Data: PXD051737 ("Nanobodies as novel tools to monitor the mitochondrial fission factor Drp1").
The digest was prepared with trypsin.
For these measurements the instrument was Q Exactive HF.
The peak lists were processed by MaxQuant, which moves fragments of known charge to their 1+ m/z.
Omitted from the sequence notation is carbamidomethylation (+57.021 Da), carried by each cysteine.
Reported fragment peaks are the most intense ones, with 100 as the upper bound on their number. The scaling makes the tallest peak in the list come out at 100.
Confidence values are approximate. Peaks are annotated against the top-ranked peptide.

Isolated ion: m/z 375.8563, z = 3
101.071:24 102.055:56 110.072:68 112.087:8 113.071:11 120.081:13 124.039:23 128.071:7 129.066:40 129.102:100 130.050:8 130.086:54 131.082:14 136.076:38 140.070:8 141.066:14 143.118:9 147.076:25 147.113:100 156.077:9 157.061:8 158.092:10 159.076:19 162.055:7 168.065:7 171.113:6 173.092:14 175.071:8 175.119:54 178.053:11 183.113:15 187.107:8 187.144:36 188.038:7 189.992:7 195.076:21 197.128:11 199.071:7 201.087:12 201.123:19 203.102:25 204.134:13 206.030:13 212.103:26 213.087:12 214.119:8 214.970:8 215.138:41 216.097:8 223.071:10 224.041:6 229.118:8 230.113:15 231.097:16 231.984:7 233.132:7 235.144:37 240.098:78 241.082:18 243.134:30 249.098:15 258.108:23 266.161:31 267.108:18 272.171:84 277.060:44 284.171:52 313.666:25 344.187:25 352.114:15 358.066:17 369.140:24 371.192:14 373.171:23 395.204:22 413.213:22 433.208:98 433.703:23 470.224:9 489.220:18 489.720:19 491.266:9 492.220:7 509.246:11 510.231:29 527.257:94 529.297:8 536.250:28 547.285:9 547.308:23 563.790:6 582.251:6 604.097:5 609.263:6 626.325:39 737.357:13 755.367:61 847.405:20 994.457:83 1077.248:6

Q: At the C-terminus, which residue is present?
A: It is lysine (K).

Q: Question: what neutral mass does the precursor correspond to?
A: From (m/z − 1.00728) × 3 we get 1124.547 Da.

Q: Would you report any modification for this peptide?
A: No, there is none to report.

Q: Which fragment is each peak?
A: y1 147.113; y1-H2O 129.102; y7-H2O^2 433.208; y4 527.257; y8-H2O 994.457; immonium H 110.072; y6 755.367; immonium E 102.055; y1-NH3 130.086; y2 284.171; a2 215.138; y5 626.325; y2-H2O 266.161; b2 243.134; y4-NH3 510.231; y5^2 313.666; immonium Q 101.071; y7-NH3^2 433.703; y3 413.213; y3-H2O 395.204; b3 371.192; y6-H2O 737.357; y4-H2O 509.246

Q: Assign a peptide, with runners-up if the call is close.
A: LEQEVNEHK
Assignment confidence: 99%

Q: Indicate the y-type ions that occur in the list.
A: y1, y2, y3, y4, y5 and y6.

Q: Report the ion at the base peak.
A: That's y1 at m/z 147.113, in other words the last residue (K), charge 1+.